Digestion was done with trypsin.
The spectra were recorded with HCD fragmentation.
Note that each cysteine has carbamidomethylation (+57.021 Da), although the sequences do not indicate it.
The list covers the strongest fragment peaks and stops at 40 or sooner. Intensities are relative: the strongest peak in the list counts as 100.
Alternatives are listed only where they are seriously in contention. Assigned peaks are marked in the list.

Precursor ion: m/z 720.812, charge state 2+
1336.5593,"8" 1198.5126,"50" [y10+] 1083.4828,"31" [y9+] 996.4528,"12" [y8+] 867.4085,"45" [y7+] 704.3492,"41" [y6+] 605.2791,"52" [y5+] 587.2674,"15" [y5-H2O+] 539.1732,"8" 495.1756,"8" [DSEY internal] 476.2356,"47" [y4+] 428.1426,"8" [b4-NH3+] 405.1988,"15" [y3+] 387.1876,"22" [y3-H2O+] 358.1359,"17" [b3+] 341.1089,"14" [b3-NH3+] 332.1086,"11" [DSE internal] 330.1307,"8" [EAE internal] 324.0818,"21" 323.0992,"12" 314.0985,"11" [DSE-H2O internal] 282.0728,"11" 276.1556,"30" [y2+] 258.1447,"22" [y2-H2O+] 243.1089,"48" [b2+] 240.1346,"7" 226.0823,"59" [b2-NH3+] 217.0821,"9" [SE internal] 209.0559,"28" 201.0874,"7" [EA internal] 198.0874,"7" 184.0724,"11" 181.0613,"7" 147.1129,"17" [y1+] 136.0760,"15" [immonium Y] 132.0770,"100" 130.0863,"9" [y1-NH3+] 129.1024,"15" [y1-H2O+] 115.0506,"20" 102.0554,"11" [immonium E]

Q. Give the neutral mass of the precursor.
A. Multiplying (m/z − 1.00728) by 2 gives a neutral mass of 1439.609 Da.

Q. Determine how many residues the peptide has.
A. 12 amino acid residues.

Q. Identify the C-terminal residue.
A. Lysine (K)

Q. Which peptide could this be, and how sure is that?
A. NQDSEYVEAEEK (confidence 99%)

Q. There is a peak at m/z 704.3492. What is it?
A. The peak at m/z 704.3492 is y6+: the last 6 residues (VEAEEK), charge 1+.